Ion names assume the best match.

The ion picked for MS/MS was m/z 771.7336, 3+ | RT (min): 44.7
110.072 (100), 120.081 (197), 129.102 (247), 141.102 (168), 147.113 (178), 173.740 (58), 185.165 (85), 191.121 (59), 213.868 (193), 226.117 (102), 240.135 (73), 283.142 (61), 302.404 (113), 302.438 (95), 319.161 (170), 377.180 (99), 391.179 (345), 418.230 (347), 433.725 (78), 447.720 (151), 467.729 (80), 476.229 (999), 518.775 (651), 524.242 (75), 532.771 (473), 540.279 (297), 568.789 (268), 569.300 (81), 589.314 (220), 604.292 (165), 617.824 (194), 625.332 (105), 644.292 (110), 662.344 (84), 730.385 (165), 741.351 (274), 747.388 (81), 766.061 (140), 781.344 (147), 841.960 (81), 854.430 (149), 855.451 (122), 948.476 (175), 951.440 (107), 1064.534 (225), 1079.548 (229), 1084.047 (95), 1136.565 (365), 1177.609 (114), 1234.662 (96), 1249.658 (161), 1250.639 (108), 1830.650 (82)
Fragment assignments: 147.113: y1; 319.161: y3; 418.230: y4; 604.292: y6; 741.351: y7; 854.430: y8; 1079.548: y10; 540.279: y10++; 1136.565: y11; 568.789: y11++; 1249.658: y12; 625.332: y12++; 644.292: b5; 781.344: b6; 391.179: b6++; 447.720: b7++; 951.440: b8; 476.229: b8++; 1064.534: b9; 532.771: b9++; 1177.609: b10; 589.314: b10++; 1234.662: b11; 617.824: b11++; 730.385: b13++; 855.451: b15++; 948.476: b17++; 1084.047: b20++; 129.102: y1-H2O; 240.135: b2-NH3; 120.081: b2-H2O++; 766.061: precursor-NH3+++; 226.117: int(PQ); 283.142: int(GPQ); 110.072: immonium H
Sequence: K[Carbamidomethyl]AEEEHLGILGPQLHADVGDK
Confidence in the match: 25%
Other contenders: [Carbamidomethyl]-KAEEEHLGILGPQLHADVGDK, 15%; KAEEE[Carbamidomethyl]HLGILGPQLHADVGDK, 5%; KAEE[Carbamidomethyl]EHLGILGPQLHADVGDK, 5%

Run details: The sample material stems from Homo sapiens. Sample details: material: synovial fluid; clinical group: knee osteoarthritis. The protease used was trypsin. Instrument: Q Exactive HF-X, HCD.